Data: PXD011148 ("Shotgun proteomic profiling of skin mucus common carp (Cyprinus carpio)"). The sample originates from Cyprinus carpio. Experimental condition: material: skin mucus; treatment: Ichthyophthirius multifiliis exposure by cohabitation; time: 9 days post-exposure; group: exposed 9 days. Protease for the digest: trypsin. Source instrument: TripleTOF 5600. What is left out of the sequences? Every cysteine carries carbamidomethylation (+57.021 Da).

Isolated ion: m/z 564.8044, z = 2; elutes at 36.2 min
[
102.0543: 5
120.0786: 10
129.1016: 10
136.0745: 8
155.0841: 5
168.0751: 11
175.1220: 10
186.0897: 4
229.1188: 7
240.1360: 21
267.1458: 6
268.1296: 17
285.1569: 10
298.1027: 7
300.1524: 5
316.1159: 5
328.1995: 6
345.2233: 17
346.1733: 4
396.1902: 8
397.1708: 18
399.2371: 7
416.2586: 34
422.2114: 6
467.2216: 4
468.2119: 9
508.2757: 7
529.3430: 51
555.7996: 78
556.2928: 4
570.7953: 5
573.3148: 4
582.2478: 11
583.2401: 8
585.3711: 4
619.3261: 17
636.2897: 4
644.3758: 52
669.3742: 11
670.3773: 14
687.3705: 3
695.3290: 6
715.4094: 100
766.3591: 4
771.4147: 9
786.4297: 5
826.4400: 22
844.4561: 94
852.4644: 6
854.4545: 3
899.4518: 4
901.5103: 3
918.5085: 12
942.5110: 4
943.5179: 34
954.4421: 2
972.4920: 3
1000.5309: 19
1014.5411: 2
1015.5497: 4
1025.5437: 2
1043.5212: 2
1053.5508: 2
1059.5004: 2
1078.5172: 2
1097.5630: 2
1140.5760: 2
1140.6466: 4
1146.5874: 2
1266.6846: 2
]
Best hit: QGVEADIAGLR [very strong]
Modifications: none | Molecular formula: C47H81N15O17 | Calculated monoisotopic mass: 1127.5935 Da | Precursor mass error: +0.7 ppm | Intensity explained: 76% | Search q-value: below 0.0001 | Neutral mass: 1127.594 Da | Order not shown by the fragments: G9-L10
Peak labels: imm E at 102.0543, b2-18 at 168.0751, y1 at 175.1220, b2 at 186.0897, int VE at 229.1188, b3-18 at 267.1458, b3-17 at 268.1296, b3 at 285.1569, int EAD-18 at 298.1027, int EAD at 316.1159, y3-17 at 328.1995, y3 at 345.2233, b4-18 at 396.1902, b4-17 at 397.1708, y4-17 at 399.2371, y4 at 416.2586, b5-18 at 467.2216, b5-17 at 468.2119, y5 at 529.3430, precursor-18^2 at 555.7996, precursor-17^2 at 556.2928, b6-18 at 582.2478, b6-17 at 583.2401, y6 at 644.3758, b7-18 at 695.3290, y7 at 715.4094, b8-18 at 766.3591, y8-18 at 826.4400, y8 at 844.4561, y9 at 943.5179, y10 at 1000.5309